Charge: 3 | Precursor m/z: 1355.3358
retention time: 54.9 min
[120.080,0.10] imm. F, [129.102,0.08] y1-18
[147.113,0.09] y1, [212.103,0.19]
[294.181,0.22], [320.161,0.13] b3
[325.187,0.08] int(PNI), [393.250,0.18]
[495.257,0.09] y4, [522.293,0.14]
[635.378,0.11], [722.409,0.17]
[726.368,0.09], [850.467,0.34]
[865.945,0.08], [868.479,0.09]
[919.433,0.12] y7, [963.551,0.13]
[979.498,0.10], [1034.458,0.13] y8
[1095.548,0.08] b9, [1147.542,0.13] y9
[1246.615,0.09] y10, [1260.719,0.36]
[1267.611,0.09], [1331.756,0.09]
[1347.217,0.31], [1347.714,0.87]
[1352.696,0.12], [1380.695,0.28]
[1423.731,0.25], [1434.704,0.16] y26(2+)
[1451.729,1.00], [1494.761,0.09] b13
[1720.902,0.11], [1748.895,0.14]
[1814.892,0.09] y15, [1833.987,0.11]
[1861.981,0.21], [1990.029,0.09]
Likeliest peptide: TAFIYNKQETIANPNIAGESSPELTQVIDNFYNFSK
P(correct): 0.90
PTMs: none | Monoisotopic mass: 4062.9851 Da | Mass error: +0.1 ppm | Matched intensity: 20% | Backbone bonds with an ion: 11 of 35 | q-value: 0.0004 | Observed mass: 4062.986 Da
Apparently also in the isolation window: QSSRPYLFSNSLAPSIIGASLEVFK, 2+, precursor 1356.22. Ions: 294.181 (y2) | 393.250 (y3) | 522.293 (y4) | 635.378 (y5) | 722.409 (y6) | 850.467 (y8) | 963.551 (y9) | 979.498 (b8) | 1260.719 (y12) | 1267.611 (b11) | 1331.756 (y13) | 1380.695 (b12) | 1451.729 (b13) | 1748.895 (b16) | 1861.981 (b17) | 1990.029 (b19)

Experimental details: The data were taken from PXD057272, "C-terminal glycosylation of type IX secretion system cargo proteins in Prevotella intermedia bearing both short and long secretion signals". The analysed material came from Prevotella intermedia ATCC 25611 = DSM 20706. Enzyme: trypsin. Run on Orbitrap Fusion Lumos.